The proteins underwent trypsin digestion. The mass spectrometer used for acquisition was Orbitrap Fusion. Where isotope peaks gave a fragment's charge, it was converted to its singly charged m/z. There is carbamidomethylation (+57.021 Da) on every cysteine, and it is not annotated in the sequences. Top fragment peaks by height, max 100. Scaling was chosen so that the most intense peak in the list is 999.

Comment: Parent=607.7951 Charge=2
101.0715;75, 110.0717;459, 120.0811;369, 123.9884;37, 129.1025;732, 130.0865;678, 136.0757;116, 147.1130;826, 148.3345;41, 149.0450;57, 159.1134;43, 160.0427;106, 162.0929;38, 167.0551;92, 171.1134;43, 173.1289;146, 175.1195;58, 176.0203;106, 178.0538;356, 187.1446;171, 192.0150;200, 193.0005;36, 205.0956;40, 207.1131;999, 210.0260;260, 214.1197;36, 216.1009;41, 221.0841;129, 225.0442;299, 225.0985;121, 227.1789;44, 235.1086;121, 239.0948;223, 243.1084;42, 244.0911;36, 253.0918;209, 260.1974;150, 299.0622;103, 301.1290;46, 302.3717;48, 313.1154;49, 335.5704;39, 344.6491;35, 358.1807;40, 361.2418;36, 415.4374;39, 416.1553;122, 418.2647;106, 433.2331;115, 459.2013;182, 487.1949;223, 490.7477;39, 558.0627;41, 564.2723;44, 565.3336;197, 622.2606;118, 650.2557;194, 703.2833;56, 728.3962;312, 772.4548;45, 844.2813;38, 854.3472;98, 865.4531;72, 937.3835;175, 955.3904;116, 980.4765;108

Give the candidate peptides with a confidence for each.
SFDHYFGTLK [high]

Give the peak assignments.
110.0717 -> imm(H); 120.0811 -> imm(F); 129.1025 -> y1-H2O; 130.0865 -> y1-NH3; 136.0757 -> imm(Y); 147.1130 -> y1; 205.0956 -> internal FG; 207.1131 -> a2; 225.0985 -> internal DH-CO; 235.1086 -> b2; 253.0918 -> internal DH; 260.1974 -> y2; 301.1290 -> internal HY; 361.2418 -> y3; 416.1553 -> internal DHY; 418.2647 -> y4; 433.2331 -> y7^2; 459.2013 -> a4; 487.1949 -> b4; 490.7477 -> y8^2; 564.2723 -> y9^2; 565.3336 -> y5; 622.2606 -> a5; 650.2557 -> b5; 728.3962 -> y6; 854.3472 -> b7; 865.4531 -> y7; 937.3835 -> b8-H2O; 955.3904 -> b8; 980.4765 -> y8

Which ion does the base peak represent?
m/z 207.1131 = a2; the first 2 residues (SF), charge 1+, minus CO.

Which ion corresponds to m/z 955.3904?
It is b8 at m/z 955.3904: the first 8 residues (SFDHYFGT), charge 1+.